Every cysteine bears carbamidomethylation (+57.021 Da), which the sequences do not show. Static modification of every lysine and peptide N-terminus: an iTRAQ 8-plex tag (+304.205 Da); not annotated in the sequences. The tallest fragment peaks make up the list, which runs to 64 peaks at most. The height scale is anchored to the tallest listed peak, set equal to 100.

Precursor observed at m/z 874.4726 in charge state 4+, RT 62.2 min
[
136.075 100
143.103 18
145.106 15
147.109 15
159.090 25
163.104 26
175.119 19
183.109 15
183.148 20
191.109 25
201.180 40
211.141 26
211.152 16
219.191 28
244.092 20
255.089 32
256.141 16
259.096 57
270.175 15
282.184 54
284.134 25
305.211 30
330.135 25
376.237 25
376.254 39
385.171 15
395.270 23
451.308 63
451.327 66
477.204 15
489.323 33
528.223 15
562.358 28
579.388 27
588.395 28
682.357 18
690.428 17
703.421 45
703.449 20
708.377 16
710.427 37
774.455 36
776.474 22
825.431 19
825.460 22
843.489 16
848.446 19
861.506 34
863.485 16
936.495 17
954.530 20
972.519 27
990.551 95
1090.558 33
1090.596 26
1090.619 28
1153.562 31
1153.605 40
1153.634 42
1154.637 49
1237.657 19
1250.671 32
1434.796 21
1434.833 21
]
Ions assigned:
- y(1) +K, 451.327
- y(2) +Q, 579.388
- y(3) +M, 710.427
- y(4) +D, 825.431
- b(1) +A, 376.254
- b(3) +IV, 588.395
- b(4) +D, 703.421
- b(5) +A, 774.455
- b(6) +S, 861.506
- b(7) +E, 990.551
- b(8) +Y, 1153.605
- b(9) +P, 1250.671
- b(11) +LA, 1434.796
- y(2)-17, 562.358
- y(5)-18, 936.495
- b(6)-18, 843.489
- b(7)-18, 972.519
- internal-PLA, 282.184
- internal-PLAI, 395.270
- internal-SEYP, 477.204
- imm Y, 136.075
- imm W, 159.090
Best candidate: AIVDASEYPLAIILVGVGDGPWEDMQK
ID confidence: fairly high, 90%
Modified residues: only the fixed ones
Chemical formula: C145[13C]14H252N36[15N]2O47S
Monoisotopic mass: 3493.8628 Da
Explained intensity: 44%
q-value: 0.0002
Observed mass: 3493.861 Da

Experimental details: The sample under study is from Arachis hypogaea. Sample details: run type: fraction series; material: shell; extract: high-pH reversed-phase peptide fraction; itraq channels: mixed treatment conditions. Protease used: trypsin. Instrument for these spectra: TripleTOF 5600.